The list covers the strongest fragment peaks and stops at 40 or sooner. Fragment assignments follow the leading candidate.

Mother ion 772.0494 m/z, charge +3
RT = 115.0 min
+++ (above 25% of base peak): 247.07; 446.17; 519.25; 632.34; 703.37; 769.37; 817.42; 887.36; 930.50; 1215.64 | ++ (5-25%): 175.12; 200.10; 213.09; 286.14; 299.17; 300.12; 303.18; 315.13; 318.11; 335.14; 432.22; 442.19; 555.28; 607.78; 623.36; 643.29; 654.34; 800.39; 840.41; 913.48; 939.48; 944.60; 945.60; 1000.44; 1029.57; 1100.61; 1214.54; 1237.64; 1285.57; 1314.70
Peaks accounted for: 175.12 y1, 303.18 y2, 432.22 y3, 519.25 y4, 632.34 y5, 703.37 y6, 817.42 y7, 930.50 y8, 1029.57 y9, 1100.61 y10, 1215.64 y11, 1314.70 y12, 247.07 b2, 318.11 b3, 446.17 b4, 887.36 b8, 1000.44 b9, 1214.54 b11, 1285.57 b12, 800.39 y7-NH3, 913.48 y8-NH3, 200.10 int(AQ), 286.14 int(VDA), 299.17 int(LNA), 315.13 int(DAQ), 442.19 int(QPES), 555.28 int(PESQI), 654.34 int(PESQIV)
Candidates:
1) MDAQPESQIVDAVLNAISEQR, probability 0.99
Calculated monoisotopic mass: 2313.1271 Da
Mass error: -0.3 ppm
Residues the ladder does not order: M1-D2, P5-Q8

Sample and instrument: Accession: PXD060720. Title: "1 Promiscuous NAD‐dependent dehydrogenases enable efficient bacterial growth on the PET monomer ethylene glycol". Species sampled: Paracoccus denitrificans SD1. The sample: material: cells. The protease used was trypsin. The measurements used Orbitrap Exploris 480 as the mass spectrometer and HCD for fragmentation.